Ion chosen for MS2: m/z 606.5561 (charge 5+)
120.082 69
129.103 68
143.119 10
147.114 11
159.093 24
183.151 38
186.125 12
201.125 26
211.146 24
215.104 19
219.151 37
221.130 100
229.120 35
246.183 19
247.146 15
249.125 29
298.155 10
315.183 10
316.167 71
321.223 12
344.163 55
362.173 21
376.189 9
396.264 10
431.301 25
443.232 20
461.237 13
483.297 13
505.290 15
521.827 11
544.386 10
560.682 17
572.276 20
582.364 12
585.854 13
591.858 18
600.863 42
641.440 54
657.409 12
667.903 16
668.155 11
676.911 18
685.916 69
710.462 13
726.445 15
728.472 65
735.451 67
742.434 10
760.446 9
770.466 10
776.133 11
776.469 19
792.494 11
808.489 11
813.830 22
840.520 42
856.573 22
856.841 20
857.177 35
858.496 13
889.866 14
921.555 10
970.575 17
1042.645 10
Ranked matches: {"(+42.01)-ATFVELSTKAKMPIVGLGTWKSPLGKVK": "confident, 99%"}
Modified residues: acetylation on the N-terminus
Molecular formula: C141H234N34O37S
Theoretical neutral mass: 3027.7195 Da
Bonds covered: 18 of 27
Order not fixed by the main ion series: A1-T2, S7-M12, P13-I14, G18-T19, G25-K26
Peak labels: 120.08 [Imm-F], 129.10 [y1-18], 147.11 [y1], 159.09 [Imm-W], 183.15 [int(PI-28)], 186.13 [int(GK)], 201.13 [int(LS)], 211.15 [int(PI)], 215.10 [b2], 219.15 [int(FV-28)], 221.13 [int(TF-28)], 229.12 [int(VE)], 246.18 [y2], 247.15 [int(FV)], 249.13 [int(TF)], 315.18 [int(WK)], 321.22 [y6^2], 344.16 [b3-18], 362.17 [b3], 376.19 [int(FVE)], 396.26 [int(PLGK)], 431.30 [y4], 443.23 [b4-18], 521.83 [y9^2], 544.39 [y5], 560.68 [y16^3], 572.28 [b5-18], 591.86 [y11-18^2], 600.86 [y11^2], 641.44 [y6], 657.41 [y12^2], 676.91 [y13-18^2], 685.92 [y13^2], 710.46 [y7-18], 726.45 [y14-18^2], 728.47 [y7], 735.45 [y14^2], 776.13 [y22^3], 776.47 [y22^3 iso1], 813.83 [y23^3], 840.52 [y16^2], 856.57 [y8], 856.84 [y24^3], 857.18 [y24^3 iso1], 889.87 [y25^3], 1042.65 [y9]

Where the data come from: Material from Homo sapiens was analysed. The proteins underwent trypsin digestion. MS2 fragmentation method: HCD.